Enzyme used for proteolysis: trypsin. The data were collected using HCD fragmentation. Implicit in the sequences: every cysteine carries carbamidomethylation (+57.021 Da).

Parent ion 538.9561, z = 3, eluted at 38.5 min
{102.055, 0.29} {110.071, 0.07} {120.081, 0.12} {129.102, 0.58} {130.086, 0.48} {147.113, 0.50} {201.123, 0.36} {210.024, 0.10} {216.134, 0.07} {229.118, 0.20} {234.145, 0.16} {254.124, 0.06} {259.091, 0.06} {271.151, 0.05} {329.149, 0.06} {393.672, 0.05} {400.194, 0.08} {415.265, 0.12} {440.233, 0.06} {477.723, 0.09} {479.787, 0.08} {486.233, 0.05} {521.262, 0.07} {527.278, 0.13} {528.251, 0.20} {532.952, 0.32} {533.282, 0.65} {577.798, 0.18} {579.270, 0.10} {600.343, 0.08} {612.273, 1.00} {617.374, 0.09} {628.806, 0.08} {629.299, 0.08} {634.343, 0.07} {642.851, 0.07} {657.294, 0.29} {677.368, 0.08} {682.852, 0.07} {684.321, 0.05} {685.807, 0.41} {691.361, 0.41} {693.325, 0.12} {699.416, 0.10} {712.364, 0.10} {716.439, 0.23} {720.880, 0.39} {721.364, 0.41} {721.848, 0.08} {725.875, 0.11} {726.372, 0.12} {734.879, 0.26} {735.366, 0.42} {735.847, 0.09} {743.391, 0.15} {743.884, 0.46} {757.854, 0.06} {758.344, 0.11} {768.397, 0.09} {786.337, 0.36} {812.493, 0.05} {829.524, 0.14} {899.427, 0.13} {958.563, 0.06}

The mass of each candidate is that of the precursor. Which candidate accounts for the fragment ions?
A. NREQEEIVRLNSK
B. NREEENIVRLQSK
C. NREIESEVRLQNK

Choice A (NREQEEIVRLNSK). For the b and y ions, the match counts are 20 for A, 6 for B and 4 for C.

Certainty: 99%
Peaks accounted for: {"102.06": "imm(E)", "129.10": "y1-H2O", "130.09": "y1-NH3", "147.11": "y1", "216.13": "y2-H2O", "234.15": "y2", "254.12": "b2-NH3", "259.09": "EE internal", "271.15": "b2", "329.15": "b5²⁺", "393.67": "b6²⁺", "400.19": "b3", "415.27": "y7²⁺", "479.79": "y8²⁺", "528.25": "b4", "532.95": "precursor-H2O³⁺", "533.28": "precursor-NH3³⁺", "577.80": "b9²⁺", "600.34": "y5-NH3", "617.37": "y5", "629.30": "a5", "634.34": "b10²⁺", "657.29": "b5", "682.85": "b11-NH3²⁺", "691.36": "b11²⁺", "699.42": "y6-NH3", "716.44": "y6", "725.88": "b12-H2O²⁺", "726.37": "b12-NH3²⁺", "734.88": "b12²⁺", "758.34": "a6", "786.34": "b6", "812.49": "y7-NH3", "829.52": "y7", "899.43": "b7", "958.56": "y8"}